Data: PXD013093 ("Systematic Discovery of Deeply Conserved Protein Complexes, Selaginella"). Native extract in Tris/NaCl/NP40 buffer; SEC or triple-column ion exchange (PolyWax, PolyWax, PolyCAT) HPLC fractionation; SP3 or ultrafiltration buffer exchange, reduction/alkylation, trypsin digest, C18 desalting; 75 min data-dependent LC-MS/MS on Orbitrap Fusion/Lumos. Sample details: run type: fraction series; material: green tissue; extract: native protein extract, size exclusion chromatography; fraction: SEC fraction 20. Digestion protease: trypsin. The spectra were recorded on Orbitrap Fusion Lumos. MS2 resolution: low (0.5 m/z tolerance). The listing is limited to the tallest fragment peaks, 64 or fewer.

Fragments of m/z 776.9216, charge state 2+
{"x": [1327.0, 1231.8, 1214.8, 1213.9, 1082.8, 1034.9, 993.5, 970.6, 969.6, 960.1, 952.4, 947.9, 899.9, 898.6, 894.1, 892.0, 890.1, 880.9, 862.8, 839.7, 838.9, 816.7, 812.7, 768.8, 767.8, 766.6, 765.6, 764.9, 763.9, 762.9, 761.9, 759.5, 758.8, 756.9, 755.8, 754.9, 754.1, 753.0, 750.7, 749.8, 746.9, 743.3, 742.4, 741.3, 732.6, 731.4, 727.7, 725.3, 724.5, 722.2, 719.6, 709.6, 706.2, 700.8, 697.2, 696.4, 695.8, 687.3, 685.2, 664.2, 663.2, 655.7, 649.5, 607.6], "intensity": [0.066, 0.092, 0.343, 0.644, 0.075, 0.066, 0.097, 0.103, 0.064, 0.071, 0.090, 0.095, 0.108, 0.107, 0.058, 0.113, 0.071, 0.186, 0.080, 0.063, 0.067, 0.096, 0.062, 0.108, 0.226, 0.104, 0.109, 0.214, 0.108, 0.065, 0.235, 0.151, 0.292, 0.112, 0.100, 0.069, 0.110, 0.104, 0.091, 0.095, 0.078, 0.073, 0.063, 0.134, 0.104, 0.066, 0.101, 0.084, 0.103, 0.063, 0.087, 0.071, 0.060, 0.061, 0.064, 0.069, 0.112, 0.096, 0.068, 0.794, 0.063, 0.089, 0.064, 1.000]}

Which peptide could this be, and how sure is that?
LILPFADQFWFR
Conf.: fairly high, 95%

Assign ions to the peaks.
{"607.6": "y9 2+", "655.7": "b6 or y4", "664.2": "y10 2+", "765.6": "y5-H2O", "898.6": "y6 or b8", "969.6": "y7", "1213.9": "y9", "1214.8": "y9 13C", "1231.8": "b10", "1327.0": "y10"}

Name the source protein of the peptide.
Delta(24)-sterol reductase (SELMODRAFT_169026, D8R8F9), residues 351 to 362 (not unique: other genes encoding it, 1).

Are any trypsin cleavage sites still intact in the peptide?
No missed cleavages.

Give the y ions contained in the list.
y7, y9 and y10.